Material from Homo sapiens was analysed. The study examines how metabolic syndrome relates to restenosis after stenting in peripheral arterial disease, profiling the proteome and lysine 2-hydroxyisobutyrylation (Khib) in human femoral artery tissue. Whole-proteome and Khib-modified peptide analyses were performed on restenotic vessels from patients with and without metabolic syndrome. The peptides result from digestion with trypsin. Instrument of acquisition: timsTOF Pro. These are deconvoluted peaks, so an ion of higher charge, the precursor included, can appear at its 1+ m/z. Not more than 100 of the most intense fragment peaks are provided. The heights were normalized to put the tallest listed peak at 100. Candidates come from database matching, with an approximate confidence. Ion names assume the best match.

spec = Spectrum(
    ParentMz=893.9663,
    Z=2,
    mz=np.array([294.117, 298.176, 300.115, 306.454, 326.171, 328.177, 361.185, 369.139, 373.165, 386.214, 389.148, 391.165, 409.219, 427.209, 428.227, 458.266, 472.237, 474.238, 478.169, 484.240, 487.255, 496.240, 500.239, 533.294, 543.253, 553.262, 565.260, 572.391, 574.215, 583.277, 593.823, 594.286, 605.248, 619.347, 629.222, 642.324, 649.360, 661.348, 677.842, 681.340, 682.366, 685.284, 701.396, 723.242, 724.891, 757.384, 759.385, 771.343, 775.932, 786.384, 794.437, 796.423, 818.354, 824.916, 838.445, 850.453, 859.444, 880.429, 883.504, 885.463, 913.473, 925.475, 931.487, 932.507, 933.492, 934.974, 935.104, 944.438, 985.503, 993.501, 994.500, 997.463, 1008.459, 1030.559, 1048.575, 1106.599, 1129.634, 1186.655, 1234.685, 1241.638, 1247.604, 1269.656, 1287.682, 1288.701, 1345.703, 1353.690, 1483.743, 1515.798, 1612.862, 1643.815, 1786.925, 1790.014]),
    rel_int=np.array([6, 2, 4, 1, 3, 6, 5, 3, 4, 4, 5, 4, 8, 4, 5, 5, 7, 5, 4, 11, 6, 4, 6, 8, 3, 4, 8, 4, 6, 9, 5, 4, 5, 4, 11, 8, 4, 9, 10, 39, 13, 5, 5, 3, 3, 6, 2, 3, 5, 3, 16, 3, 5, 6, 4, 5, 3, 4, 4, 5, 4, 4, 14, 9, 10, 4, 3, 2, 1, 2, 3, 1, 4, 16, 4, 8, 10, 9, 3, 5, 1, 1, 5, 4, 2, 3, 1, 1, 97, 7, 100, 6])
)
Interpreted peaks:
- y5, 681.340
- y6, 794.437
- y7, 931.487
- y8, 1030.559
- y9, 1129.634
- y10, 1186.655
- y10²⁺, 593.823
- y11, 1287.682
- y13, 1515.798
- y14, 1612.862
- y15²⁺, 850.453
- b5, 500.239
- b8, 757.384
- b10, 993.501
- b11, 1106.599
- b12, 1269.656
- y7-H2O, 913.473
- b4-H2O, 369.139
- b6-H2O, 583.277
- b9-H2O, 838.445
- precursor-NH3²⁺, 885.463
- precursor, 1786.925
- internal PDL, 326.171
- internal PDLTG, 484.240
Best match: SSPDLTGVVHIYEELK - 99%
Molecular formula: C80H127N19O27
Theoretical neutral mass: 1785.9149 Da
Precursor mass error: +1.8 ppm
Explained intensity: 54%
Cleavages seen: 11 of 15
Neutral mass: 1785.918 Da